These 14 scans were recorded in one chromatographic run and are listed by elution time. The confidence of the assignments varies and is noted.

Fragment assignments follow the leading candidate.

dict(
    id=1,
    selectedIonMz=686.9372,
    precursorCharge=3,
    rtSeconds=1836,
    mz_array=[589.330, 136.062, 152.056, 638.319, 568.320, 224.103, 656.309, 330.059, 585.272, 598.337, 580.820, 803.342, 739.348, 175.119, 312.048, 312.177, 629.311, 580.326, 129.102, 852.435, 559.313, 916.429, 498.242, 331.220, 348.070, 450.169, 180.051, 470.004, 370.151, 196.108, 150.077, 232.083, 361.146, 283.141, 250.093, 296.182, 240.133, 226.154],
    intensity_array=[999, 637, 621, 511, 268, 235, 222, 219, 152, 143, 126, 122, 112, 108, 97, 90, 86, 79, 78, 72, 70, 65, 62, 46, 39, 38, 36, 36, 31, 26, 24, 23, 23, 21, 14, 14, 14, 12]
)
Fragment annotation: 175.119 [y1], 224.103 [b3-H3PO4], 312.177 [y2], 498.242 [y4], 585.272 [y5], 656.309 [y6], 739.348 [y7-CH4SO], 803.342 [y7], 852.435 [y8-CH4SO], 916.429 [y8]
Candidate: S(+79.97)GPSGNSC(+57.02)TSQLM(+15.99)ASGEHR
Confidence: outside chance
Also possible: SGPSGNS(+79.97)C(+57.02)TSQLM(+15.99)ASGEHR, outside chance; SGPS(+79.97)GNSC(+57.02)TSQLM(+15.99)ASGEHR, outside chance; SGPSGNSC(+57.02)TS(+79.97)QLM(+15.99)ASGEHR, outside chance
Same sequence; the site is what is uncertain.

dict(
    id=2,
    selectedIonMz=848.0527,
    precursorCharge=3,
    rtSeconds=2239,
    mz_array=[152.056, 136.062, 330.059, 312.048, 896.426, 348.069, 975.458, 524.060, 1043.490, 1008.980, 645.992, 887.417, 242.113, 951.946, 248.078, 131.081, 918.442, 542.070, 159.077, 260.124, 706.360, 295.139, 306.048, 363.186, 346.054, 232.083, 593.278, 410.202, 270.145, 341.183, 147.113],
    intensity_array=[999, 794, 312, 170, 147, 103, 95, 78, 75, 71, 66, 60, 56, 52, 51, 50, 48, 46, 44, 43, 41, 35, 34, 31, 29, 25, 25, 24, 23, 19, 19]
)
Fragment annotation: 131.081 [a2], 147.113 [y1], 159.077 [b2], 242.113 [b3-H2O], 260.124 [b3], 341.183 [b4-H2O], 363.186 [y3], 410.202 [int PQPS], 593.278 [y5], 706.360 [y6], 887.417 [y17-H2O++], 896.426 [y17++], 918.442 [y8], 951.946 [y18-NH3++], 975.458 [y9], 1008.980 [y19++], 1043.490 [y20-H3PO4++]
Candidate: SATVS(+79.97)PQPSHHSLSAGPDLTESEK
Confidence: probable

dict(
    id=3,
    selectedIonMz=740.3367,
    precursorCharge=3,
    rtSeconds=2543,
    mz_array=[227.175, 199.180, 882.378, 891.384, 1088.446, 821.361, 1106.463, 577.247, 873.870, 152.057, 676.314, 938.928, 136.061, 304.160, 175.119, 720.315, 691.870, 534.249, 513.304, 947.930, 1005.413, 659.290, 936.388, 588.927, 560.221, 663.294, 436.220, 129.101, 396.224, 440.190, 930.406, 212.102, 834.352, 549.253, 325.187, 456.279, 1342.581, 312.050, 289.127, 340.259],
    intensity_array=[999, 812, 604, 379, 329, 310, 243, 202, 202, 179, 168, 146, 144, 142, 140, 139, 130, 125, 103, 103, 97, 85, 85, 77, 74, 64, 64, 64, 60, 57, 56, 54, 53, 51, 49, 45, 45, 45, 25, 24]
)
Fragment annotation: 175.119 [y1], 199.180 [a2], 212.102 [int PN], 227.175 [b2], 304.160 [y2], 325.187 [int LPN], 340.259 [b3], 440.190 [int PNNN], 534.249 [y4], 577.247 [int PNNNH], 663.294 [y5], 676.314 [int PNNNHV], 720.315 [y6], 821.361 [y7], 891.384 [y16-H3PO4++], 936.388 [y8], 947.930 [y17-H3PO4++], 1005.413 [y9-H3PO4], 1106.463 [y10-H3PO4], 1342.581 [y12-H3PO4]
Candidate: ILLPNNNHVTS(+79.97)DTGETEER
Confidence: probable
Also possible: ILLPNNNHVT(+79.97)SDTGETEER, outside chance
Same sequence; the site is what is uncertain.

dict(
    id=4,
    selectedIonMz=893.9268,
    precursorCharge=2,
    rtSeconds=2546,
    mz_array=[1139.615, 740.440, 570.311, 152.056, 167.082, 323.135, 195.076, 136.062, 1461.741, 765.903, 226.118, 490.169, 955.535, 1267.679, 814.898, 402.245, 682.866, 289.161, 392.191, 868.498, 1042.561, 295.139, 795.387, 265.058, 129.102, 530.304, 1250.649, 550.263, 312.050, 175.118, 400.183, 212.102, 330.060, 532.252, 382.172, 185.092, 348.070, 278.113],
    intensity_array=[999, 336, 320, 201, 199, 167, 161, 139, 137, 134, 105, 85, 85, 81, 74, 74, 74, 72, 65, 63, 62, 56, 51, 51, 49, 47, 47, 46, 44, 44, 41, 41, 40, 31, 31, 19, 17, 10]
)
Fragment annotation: 167.082 [int SP-H2O], 175.118 [y1], 185.092 [int SP], 226.118 [int PQ], 265.058 [int PS(+79.97)], 289.161 [y2], 400.183 [int QPSS], 402.245 [y3], 490.169 [int PS(+79.97)PQ], 530.304 [y4], 550.263 [b6-H3PO4], 570.311 [y10++], 682.866 [y12++], 740.440 [y6], 765.903 [y14-H3PO4++], 814.898 [y14++], 868.498 [y7], 955.535 [y8], 1042.561 [y9], 1139.615 [y10], 1250.649 [y11-NH3], 1267.679 [y11]
Candidate: ASPS(+79.97)PQPSSQPLQINR
Confidence: secure

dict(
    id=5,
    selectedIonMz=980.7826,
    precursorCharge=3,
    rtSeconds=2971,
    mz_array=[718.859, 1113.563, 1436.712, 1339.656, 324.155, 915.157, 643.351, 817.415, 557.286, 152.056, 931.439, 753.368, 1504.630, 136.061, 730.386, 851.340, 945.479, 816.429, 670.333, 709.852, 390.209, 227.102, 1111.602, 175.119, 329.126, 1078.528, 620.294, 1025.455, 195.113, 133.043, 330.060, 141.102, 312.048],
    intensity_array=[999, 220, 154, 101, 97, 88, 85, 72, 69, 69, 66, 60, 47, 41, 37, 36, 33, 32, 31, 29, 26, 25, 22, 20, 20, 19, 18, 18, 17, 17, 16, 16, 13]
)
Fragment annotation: 133.043 [Imm-C(cam)], 175.119 [y1], 195.113 [int PP], 227.102 [int PE], 324.155 [int PPE], 329.126 [int C(+57.02)PA], 390.209 [y3], 557.286 [y11++], 643.351 [y6], 670.333 [y13++], 709.852 [y14-H2O++], 718.859 [y14++], 730.386 [y7], 753.368 [b7-H3PO4], 817.415 [y8], 851.340 [b7], 945.479 [y9], 1078.528 [b10-H3PO4], 1113.563 [y11], 1339.656 [y13], 1436.712 [y14], 1504.630 [b13]
Candidate: ANTLS(+79.97)HFPVEC(+57.02)PAPPEPAQSSPGVSQR
Confidence: uncertain
Also possible: ANT(+79.97)LSHFPVEC(+57.02)PAPPEPAQSSPGVSQR, outside chance
Same sequence; the site is what is uncertain.

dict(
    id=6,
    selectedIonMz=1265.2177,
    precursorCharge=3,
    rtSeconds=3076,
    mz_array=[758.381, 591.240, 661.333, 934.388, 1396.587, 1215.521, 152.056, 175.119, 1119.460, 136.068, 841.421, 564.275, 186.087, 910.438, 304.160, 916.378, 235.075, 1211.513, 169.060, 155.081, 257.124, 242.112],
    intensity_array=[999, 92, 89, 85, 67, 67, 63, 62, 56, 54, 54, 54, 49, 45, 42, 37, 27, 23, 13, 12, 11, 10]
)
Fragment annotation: 155.081 [int PG], 169.060 [b2-NH3], 175.119 [y1], 186.087 [b2], 235.075 [int SM(+15.99)], 242.112 [int PGS], 257.124 [int QGA], 304.160 [y2], 564.275 [y4], 591.240 [int PGSAYD], 661.333 [y5], 758.381 [y6], 841.421 [y7-H3PO4], 916.378 [b10-H2O], 934.388 [b10], 1119.460 [b12], 1211.513 [y10], 1396.587 [y12]
Candidate: GQPGSAYDGTGQPSAAYLSM(+15.99)SQGAVANANST(+79.97)PPPYER
Confidence: favoured
Also possible: GQPGSAYDGTGQPSAAYLSM(+15.99)SQGAVANANS(+79.97)TPPPYER, outside chance
Same sequence; the site is what is uncertain.

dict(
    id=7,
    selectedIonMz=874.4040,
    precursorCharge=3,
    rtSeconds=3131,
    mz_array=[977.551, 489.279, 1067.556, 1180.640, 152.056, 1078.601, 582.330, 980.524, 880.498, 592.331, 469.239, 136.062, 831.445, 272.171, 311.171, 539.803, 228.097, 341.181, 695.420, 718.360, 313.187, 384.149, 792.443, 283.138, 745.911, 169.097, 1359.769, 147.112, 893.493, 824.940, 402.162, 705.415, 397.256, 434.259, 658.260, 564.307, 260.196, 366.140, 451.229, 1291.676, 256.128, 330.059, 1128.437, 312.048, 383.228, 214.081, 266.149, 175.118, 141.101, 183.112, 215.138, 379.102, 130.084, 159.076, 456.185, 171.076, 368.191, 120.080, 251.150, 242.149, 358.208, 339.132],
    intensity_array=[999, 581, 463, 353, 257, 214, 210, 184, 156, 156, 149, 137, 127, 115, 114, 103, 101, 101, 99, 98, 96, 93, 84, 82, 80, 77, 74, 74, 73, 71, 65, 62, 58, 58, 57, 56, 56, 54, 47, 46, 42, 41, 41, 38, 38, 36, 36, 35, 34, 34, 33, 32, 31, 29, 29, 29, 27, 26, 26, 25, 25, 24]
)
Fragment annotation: 130.084 [y1-NH3], 141.101 [int PA-CO], 147.112 [y1], 169.097 [int PA], 214.081 [b3-H2O], 215.138 [int LT], 242.149 [int QI], 251.150 [int HL], 256.128 [int TPG], 260.196 [y2], 283.138 [int PGQ], 379.102 [int PNS(+79.97)], 383.228 [int PALT], 397.256 [y3], 402.162 [b5-H2O], 489.279 [y9++], 539.803 [y10++], 582.330 [y5], 695.420 [y6], 880.498 [y8], 977.551 [y9], 1078.601 [y10], 1359.769 [y13]
Candidate: GSSSTPNS(+79.97)PVTS(+79.97)PALTPGQINAHLK
Confidence: outside chance
Also possible: GSSST(+79.97)PNSPVTS(+79.97)PALTPGQINAHLK, outside chance; GSSS(+79.97)TPNSPVTS(+79.97)PALTPGQINAHLK, outside chance; GSSST(+79.97)PNS(+79.97)PVTSPALTPGQINAHLK, outside chance
Same sequence; the site is what is uncertain.

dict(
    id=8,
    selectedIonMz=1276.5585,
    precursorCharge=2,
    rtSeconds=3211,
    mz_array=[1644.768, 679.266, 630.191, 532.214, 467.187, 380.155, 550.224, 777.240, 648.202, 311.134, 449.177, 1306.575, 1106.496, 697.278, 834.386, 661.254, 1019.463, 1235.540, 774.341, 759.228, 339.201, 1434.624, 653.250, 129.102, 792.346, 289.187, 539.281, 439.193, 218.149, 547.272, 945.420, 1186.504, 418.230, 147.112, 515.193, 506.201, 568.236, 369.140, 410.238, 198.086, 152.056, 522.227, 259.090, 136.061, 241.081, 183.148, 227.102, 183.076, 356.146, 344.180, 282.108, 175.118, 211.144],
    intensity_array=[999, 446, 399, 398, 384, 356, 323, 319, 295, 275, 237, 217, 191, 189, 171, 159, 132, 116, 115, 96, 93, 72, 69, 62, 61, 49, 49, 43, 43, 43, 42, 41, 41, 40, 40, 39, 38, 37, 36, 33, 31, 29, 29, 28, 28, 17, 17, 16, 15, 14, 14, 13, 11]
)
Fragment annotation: 129.102 [y1-H2O], 147.112 [y1], 183.076 [b2], 183.148 [int IP-CO], 211.144 [int IP], 218.149 [y2], 241.081 [int EE-H2O], 259.090 [int EE], 289.187 [y3], 311.134 [b3], 339.201 [int PLQ], 344.180 [int TEI], 380.155 [b4-H3PO4], 410.238 [int PLQA], 418.230 [y4], 467.187 [b5-H3PO4], 539.281 [int PLQAE], 547.272 [y5], 568.236 [b6-H3PO4], 648.202 [b6-H2O], 697.278 [b7-H3PO4], 777.240 [b7-H2O], 834.386 [y8], 945.420 [y9-NH3], 1019.463 [y10], 1106.496 [y11], 1235.540 [y12], 1306.575 [y13], 1434.624 [y14], 1644.768 [y16]
Candidate: (-17.03)-QAQS(+79.97)STEIPLQAESGQGTEEEAAK
Confidence: probable
Also possible: (-17.03)-QAQSS(+79.97)TEIPLQAESGQGTEEEAAK, outside chance
Same sequence; the site is what is uncertain.

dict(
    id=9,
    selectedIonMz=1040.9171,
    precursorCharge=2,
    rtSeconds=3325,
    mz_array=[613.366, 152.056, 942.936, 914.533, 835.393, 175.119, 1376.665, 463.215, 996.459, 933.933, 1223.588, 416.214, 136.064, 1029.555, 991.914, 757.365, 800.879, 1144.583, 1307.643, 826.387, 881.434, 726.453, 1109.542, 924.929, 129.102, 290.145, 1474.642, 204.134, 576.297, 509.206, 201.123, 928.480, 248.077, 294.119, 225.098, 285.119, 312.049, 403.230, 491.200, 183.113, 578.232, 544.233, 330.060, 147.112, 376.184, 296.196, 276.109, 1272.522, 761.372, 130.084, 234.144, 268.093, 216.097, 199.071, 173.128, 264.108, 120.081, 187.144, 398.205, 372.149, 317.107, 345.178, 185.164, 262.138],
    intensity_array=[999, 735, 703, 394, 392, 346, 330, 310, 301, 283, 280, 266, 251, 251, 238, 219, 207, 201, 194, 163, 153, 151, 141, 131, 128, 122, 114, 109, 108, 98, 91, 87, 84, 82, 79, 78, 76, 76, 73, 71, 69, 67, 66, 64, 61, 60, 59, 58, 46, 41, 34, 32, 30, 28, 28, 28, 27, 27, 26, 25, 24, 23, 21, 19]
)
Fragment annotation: 175.119 [y1], 199.071 [b2-NH3], 216.097 [b2], 225.098 [int SH], 285.119 [b3-H3PO4], 290.145 [y2], 372.149 [b4-H3PO4], 403.230 [y3], 509.206 [b5-H3PO4], 613.366 [y5], 726.453 [y6], 757.365 [y13-H3PO4++], 800.879 [y14-H3PO4++], 914.533 [y8], 1029.555 [y9], 1144.583 [y10], 1307.643 [y11], 1376.665 [y12-H3PO4], 1474.642 [y12]
Candidate: SQS(+79.97)SHS(+79.97)YDDSTLPLIDR
Confidence: favoured
Also possible: S(+79.97)QSSHS(+79.97)YDDSTLPLIDR, outside chance; SQSS(+79.97)HS(+79.97)YDDSTLPLIDR, outside chance
Same sequence; the site is what is uncertain.

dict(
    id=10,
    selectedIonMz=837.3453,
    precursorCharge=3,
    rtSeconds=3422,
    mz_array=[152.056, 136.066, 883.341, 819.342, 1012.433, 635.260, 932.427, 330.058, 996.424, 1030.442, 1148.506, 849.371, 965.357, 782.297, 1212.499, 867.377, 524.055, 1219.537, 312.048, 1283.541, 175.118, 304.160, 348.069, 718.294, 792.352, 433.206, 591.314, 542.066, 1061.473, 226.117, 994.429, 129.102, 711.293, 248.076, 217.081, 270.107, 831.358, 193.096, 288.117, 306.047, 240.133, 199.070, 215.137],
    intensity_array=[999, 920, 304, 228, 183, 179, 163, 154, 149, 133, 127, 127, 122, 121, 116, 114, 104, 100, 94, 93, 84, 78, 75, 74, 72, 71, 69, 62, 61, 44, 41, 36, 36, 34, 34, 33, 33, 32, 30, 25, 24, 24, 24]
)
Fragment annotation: 175.118 [y1], 270.107 [int ASE-H2O], 288.117 [int ASE], 304.160 [y2], 433.206 [y3], 635.260 [y5], 711.293 [b7-H3PO4], 718.294 [y6-CH4SO], 782.297 [y6], 819.342 [y7-CH4SO], 867.377 [b9-H3PO4], 883.341 [y7], 932.427 [y8-CH4SO], 965.357 [b9], 996.424 [y8], 1030.442 [b10-H3PO4], 1061.473 [y9-CH4SO], 1148.506 [y10-CH4SO], 1212.499 [y10], 1219.537 [y11-CH4SO], 1283.541 [y11]
Candidate: (-17.03)-QTS(+79.97)KGEDVGYVASEITM(+15.99)SDEER
Confidence: favoured
Also possible: (-17.03)-QT(+79.97)SKGEDVGYVASEITM(+15.99)SDEER, outside chance
Same sequence; the site is what is uncertain.

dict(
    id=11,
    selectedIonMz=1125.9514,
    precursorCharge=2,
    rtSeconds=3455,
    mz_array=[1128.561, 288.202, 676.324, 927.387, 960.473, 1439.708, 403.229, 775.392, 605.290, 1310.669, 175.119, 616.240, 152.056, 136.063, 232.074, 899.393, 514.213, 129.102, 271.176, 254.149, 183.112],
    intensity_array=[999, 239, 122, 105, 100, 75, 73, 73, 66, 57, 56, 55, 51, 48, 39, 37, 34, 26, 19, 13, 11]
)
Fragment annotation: 175.119 [y1], 232.074 [b2], 271.176 [y2-NH3], 288.202 [y2], 403.229 [y3], 605.290 [y5], 616.240 [b6-H3PO4], 676.324 [y6], 775.392 [y7], 960.473 [y9], 1128.561 [y11], 1310.669 [y13-H3PO4], 1439.708 [y14-H3PO4]
Candidate: AC(+57.02)S(+79.97)DSLES(+79.97)IPAGQVASDDLR
Confidence: uncertain
Also possible: AC(+57.02)SDS(+79.97)LES(+79.97)IPAGQVASDDLR, uncertain
Same sequence; the site is what is uncertain.

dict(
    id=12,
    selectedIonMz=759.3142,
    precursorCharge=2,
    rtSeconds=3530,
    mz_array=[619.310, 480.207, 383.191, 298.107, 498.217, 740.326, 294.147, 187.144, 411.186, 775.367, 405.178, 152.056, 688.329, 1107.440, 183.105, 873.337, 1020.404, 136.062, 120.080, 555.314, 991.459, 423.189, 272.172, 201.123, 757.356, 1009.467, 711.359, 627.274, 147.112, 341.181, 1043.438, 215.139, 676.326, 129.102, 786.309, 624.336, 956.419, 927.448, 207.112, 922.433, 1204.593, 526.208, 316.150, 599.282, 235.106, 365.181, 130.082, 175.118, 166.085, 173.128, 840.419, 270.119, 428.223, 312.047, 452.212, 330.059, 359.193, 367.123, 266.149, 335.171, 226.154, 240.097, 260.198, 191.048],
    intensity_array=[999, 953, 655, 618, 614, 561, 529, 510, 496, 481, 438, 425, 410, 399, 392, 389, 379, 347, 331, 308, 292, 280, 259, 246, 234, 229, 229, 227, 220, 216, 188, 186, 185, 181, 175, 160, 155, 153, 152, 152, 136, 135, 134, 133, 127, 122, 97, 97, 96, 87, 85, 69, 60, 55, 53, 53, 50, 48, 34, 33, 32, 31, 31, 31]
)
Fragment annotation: 120.080 [Imm-F], 129.102 [y1-H2O], 147.112 [y1], 173.128 [int LS-CO], 201.123 [int LS], 207.112 [int SF-CO], 235.106 [int SF], 294.147 [y2], 316.150 [int DLS], 359.193 [y3-CH4SO], 383.191 [a4], 405.178 [y3-H2O], 411.186 [b4], 423.189 [y3], 480.207 [b5-H2O], 498.217 [b5], 555.314 [y5-CH4SO], 619.310 [y5], 627.274 [b6-H2O], 688.329 [y6-H3PO4], 775.367 [y7-H3PO4], 786.309 [y6], 873.337 [y7], 922.433 [y8-H3PO4], 1009.467 [y9-H3PO4], 1020.404 [y8], 1043.438 [y9-CH4SO], 1107.440 [y9]
Candidate: (-17.03)-QADLSFSS(+79.97)PVEM(+15.99)K
Confidence: secure

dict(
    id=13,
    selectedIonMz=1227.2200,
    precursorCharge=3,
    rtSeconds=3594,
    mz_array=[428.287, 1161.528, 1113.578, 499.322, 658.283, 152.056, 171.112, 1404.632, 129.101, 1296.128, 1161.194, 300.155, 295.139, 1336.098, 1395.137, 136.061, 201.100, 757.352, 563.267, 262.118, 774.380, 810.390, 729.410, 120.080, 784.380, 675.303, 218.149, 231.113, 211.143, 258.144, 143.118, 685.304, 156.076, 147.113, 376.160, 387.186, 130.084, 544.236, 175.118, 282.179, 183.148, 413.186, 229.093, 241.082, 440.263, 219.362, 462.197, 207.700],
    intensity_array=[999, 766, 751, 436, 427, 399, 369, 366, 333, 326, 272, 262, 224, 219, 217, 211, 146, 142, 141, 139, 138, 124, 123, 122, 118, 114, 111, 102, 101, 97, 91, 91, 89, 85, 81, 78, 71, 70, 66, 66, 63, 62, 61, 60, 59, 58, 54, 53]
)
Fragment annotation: 120.080 [Imm-F], 129.101 [y1-H2O], 130.084 [y1-NH3], 143.118 [a2], 147.113 [y1], 171.112 [b2], 183.148 [int PL-CO], 201.100 [int NN-CO], 211.143 [int PL], 218.149 [y2], 229.093 [int NN], 262.118 [int FN], 282.179 [int APL], 300.155 [b3], 376.160 [int FNN], 428.287 [y4], 462.197 [int AEFN], 499.322 [y5], 544.236 [b5-NH3], 658.283 [b6-NH3], 675.303 [b6], 685.304 [int PLSEEE], 729.410 [y7], 757.352 [b7-NH3], 774.380 [b7], 1113.578 [y11], 1404.632 [y26-H3PO4++]
Candidate: VAEFNNVTPLSEEEVTS(+79.97)VKDMS(+79.97)PSAETEAPLAK
Confidence: outside chance
Also possible: VAEFNNVTPLS(+79.97)EEEVTSVKDMS(+79.97)PSAETEAPLAK, outside chance; VAEFNNVT(+79.97)PLSEEEVTSVKDMS(+79.97)PSAETEAPLAK, outside chance; VAEFNNVTPLSEEEVT(+79.97)SVKDMS(+79.97)PSAETEAPLAK, outside chance
Same sequence; the site is what is uncertain.

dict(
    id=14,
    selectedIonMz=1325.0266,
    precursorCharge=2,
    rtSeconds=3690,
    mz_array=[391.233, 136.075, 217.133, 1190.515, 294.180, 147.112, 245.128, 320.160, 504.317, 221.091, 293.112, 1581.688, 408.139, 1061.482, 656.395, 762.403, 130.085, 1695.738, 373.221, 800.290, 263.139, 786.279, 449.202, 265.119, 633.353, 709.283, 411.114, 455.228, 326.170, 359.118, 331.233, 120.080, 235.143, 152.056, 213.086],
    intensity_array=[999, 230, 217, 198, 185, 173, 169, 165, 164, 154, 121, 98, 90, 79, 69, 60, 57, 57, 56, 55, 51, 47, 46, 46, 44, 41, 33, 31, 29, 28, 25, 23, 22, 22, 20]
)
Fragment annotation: 120.080 [Imm-F], 130.085 [y1-NH3], 136.075 [Imm-Y], 147.112 [y1], 217.133 [int PF-CO], 221.091 [b2], 235.143 [int VY-CO], 245.128 [int PF], 263.139 [int VY], 265.119 [int YE-CO], 293.112 [int YE], 294.180 [y2], 320.160 [b3], 359.118 [int DEN], 373.221 [y3-H2O], 391.233 [y3], 408.139 [int YED], 449.202 [int GVYE], 504.317 [y4], 633.353 [y5], 709.283 [b6-H2O], 762.403 [y6], 1061.482 [y9-H3PO4], 1190.515 [y10-H3PO4], 1581.688 [y13-H3PO4], 1695.738 [y14-H3PO4]
Candidate: YGVYEDENYEVES(+79.97)DDEEIPFK
Confidence: secure

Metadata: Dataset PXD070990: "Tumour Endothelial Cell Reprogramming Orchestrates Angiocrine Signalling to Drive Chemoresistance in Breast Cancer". Organism(s): Mus musculus. Experimental condition: strain: MMTV-PyMT tumour-derived cancer cells; material: cultured tumour epithelial cells; time: 2 days; extract: phosphopeptides (TiO2 enrichment). The digesting enzyme was trypsin. Which instrument? Q Exactive.